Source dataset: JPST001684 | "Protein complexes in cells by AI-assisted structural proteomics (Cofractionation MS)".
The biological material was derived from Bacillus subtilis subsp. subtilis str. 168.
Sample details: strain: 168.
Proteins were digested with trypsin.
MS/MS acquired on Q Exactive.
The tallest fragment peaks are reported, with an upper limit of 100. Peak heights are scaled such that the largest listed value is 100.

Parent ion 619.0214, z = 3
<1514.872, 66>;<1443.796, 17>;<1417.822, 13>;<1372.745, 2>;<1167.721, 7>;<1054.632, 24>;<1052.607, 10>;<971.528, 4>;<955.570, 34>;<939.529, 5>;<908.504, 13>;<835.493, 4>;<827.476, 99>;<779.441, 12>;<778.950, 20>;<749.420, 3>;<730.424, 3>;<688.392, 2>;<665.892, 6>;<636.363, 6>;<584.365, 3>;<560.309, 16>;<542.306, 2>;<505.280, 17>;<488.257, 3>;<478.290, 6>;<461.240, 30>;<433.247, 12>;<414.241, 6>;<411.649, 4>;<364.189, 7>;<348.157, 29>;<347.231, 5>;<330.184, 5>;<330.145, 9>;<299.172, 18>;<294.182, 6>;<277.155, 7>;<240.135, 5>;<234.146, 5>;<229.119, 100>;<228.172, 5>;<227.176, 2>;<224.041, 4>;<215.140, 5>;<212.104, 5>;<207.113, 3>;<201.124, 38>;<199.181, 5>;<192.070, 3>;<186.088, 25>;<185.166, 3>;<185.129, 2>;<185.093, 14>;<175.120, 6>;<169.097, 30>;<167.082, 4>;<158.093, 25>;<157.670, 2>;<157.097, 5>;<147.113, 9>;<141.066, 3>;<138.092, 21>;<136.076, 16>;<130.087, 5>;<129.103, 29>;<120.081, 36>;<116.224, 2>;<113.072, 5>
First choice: KDEAFPIVLAAPTGRAAK
Probability correct: 0.60
Other possibilities: none of these (0.40)
Neutral mass: 1854.042 Da
Peaks accounted for:
147.113  y1
955.570  y10
478.290  y10++
1054.632  y11
1167.721  y12
584.365  y12++
129.103  y1-H2O
130.087  y1-NH3
201.124  y2-NH3
120.081  immonium F